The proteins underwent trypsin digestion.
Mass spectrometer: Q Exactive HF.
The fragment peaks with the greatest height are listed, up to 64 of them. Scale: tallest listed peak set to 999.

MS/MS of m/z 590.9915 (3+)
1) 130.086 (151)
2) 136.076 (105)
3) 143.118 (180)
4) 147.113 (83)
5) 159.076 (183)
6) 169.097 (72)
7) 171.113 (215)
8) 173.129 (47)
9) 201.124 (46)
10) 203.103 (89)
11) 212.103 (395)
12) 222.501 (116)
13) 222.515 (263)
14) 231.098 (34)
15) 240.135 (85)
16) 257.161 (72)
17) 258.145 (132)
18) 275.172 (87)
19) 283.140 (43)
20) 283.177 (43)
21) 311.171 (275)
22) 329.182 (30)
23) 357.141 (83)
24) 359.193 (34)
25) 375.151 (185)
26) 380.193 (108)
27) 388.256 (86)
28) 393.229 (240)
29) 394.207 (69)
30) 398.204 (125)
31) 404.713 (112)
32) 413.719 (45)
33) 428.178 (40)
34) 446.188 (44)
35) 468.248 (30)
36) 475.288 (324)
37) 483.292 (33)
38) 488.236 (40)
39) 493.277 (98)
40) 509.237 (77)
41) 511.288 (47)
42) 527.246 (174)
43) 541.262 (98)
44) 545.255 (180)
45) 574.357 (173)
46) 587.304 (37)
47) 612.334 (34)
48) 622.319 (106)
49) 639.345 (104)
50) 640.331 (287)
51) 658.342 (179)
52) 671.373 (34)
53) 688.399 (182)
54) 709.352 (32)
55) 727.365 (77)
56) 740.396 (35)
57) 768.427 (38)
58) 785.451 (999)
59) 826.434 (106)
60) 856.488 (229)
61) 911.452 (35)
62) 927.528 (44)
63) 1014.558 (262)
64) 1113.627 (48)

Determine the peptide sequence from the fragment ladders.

Precursor at m/z 590.9915 and 3+, hence neutral mass 1769.953 Da.

Series: y; read from: C-terminus; start: water plus a proton (19.018):
y1 147.113: +128.095 = K
y2 275.172: +128.059 = Q
y3 388.256: +113.084 = L/I
y4 475.288: +87.032 = S
y5 574.357: +99.069 = V
y6 688.399: +114.042 = N
y7 785.451: +97.052 = P
y8 856.488: +71.037 = A
y9 927.528: +71.040 = A
y10 1014.558: +87.030 = S
y11 1113.627: +99.069 = V
Delta mass, final y ion to intact peptide (MH+): 657.33 = an unassigned stretch

With a proton (1.007) as the starting point, the b ladder from the N-terminus reads:
b2 171.113: +170.106 = possibly A + V, or G + L/I
b4 329.182: +158.069 = possibly A + S, or G + T
b6 545.255: +216.073 = possibly D + T, or E + S
b7 658.342: +113.087 = L/I

The steps fix <170.106><158.069><216.073>LVSAAPNVSLQK, where a mass stands for residues that they leave open. L is written for L/I.

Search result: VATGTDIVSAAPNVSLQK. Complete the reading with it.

170.106: VA, 170.106 by calculation
158.069: TG, 158.069 by calculation
216.073: TD, 216.075 by calculation
Calculated mass 1769.952 Da; observed 1769.953 Da.

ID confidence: 99%
Explained peaks:
785.451 → y7
212.103 → internal PN
475.288 → y4
640.331 → b7-18
311.171 → b4-18
1014.558 → y10
393.229 → y7(2+)
856.488 → y8
171.113 → b2
375.151 → internal TGTD
159.076 → internal TG
688.399 → y6
143.118 → a2
545.255 → b6
658.342 → b7
527.246 → b6-18
574.357 → y5
130.086 → y1-17
258.145 → y2-17
398.204 → internal PNVS
826.434 → b9-18
639.345 → internal PNVSLQ
275.172 → y2
388.256 → y3
240.135 → internal AAP
147.113 → y1
257.161 → y2-18
169.097 → internal AP
1113.627 → y11
511.288 → internal PNVSL
173.129 → internal SL-28
201.124 → internal SL
927.528 → y9
283.140 → internal APN
768.427 → y7-17
671.373 → y13(2+)
329.182 → b4